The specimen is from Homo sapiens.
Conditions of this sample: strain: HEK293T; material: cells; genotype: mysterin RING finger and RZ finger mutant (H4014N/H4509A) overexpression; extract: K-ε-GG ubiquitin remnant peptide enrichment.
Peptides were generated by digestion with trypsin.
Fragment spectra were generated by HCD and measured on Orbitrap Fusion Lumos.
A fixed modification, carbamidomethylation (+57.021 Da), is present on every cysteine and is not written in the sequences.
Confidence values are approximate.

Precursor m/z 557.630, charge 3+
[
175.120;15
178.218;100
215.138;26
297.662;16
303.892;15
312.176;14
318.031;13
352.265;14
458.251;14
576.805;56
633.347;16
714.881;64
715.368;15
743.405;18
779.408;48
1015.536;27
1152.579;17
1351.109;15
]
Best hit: IEYIHSK[GG]NFIHR 0.99
Modifications: a diglycine remnant of ubiquitin on K7 | Formula: C76H115N23O20 | Monoisotopic mass: 1669.8689 Da | Cleavages seen: 7 of 11 | Measured neutral mass: 1669.868 Da | Order taken from the database: S6-I10
Fragment assignments: 175.12 = y1+ | 215.14 = a2+ | 312.18 = y2+ | 576.81 = y8++ | 633.35 = y9++ | 714.88 = y10++ | 779.41 = y11++ | 1015.54 = y7+